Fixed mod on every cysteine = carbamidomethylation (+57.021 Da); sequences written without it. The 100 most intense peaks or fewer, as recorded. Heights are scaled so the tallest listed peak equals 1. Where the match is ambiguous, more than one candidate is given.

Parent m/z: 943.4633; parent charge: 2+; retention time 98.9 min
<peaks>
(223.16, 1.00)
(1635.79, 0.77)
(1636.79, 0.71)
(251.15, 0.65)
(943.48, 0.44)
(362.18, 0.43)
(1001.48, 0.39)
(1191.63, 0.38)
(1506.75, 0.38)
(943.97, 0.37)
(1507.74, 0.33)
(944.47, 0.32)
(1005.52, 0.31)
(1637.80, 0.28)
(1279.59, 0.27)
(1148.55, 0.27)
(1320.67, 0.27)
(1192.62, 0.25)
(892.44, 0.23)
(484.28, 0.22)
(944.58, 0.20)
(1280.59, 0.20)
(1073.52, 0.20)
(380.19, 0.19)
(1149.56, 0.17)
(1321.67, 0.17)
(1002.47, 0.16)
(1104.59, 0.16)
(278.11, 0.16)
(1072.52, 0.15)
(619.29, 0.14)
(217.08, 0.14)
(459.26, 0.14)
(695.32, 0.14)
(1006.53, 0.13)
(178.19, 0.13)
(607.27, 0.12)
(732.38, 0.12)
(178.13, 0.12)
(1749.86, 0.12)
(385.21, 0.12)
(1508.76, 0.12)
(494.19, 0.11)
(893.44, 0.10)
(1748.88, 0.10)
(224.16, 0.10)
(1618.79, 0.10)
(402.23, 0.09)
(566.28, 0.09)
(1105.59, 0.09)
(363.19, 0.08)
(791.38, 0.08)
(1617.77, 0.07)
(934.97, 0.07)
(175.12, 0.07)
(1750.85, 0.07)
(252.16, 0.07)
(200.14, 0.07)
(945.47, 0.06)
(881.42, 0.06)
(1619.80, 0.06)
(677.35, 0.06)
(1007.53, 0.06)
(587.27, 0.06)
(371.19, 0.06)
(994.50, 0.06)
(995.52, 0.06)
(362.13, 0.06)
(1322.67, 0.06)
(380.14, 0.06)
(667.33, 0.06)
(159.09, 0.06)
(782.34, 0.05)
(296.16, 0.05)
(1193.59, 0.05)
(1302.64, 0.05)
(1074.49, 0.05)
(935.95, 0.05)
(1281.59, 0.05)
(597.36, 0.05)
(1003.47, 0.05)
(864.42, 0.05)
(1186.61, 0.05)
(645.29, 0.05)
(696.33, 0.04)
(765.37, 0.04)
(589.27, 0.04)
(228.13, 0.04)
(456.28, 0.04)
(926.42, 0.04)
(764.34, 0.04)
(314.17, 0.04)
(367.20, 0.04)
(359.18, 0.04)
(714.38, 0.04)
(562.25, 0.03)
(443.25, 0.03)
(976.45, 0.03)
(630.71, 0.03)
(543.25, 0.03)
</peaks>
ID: HIEWESVLTNTAGCLR
How sure: 99%
PTMs: only the fixed ones; Molecular formula: C81H128N24O26S; Calculated monoisotopic mass: 1884.9152 Da; Precursor mass error: -1.7 ppm; Share of listed intensity explained: 58%; Protein's organism: Homo sapiens; Order not shown by the fragments: T11-L15
Identified fragments: 159.09: imm. W, 175.12: y1, 217.08: internal ES, 223.16: a2, 224.16: a2 13C, 251.15: b2, 252.16: b2 13C, 362.18: b3-H2O, 363.19: b3-H2O 13C, 380.19: b3, 566.28: b4, 667.33: a5, 677.35: y6, 695.32: b5, 764.34: b6-H2O, 782.34: b6, 791.38: y7, 881.42: b7, 892.44: y8, 893.44: y8 13C, 934.97: precursor-NH3 2+, 994.50: b8, 1005.52: y9, 1006.53: y9 13C, 1007.53: y9 13C2, 1104.59: y10, 1105.59: y10 13C, 1191.63: y11, 1192.62: y11 13C, 1302.64: y12-H2O, 1320.67: y12, 1321.67: y12 13C, 1322.67: y12 13C2, 1506.75: y13, 1507.74: y13 13C, 1508.76: y13 13C2, 1617.77: y14-H2O, 1618.79: y14-NH3, 1619.80: y14-NH3 13C, 1635.79: y14, 1636.79: y14 13C, 1637.80: y14 13C2, 1748.88: y15

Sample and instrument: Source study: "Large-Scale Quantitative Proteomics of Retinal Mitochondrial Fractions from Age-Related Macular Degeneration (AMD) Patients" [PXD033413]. Sample origin: Homo sapiens. Digested with trypsin. The peptides were measured on Orbitrap Fusion Lumos.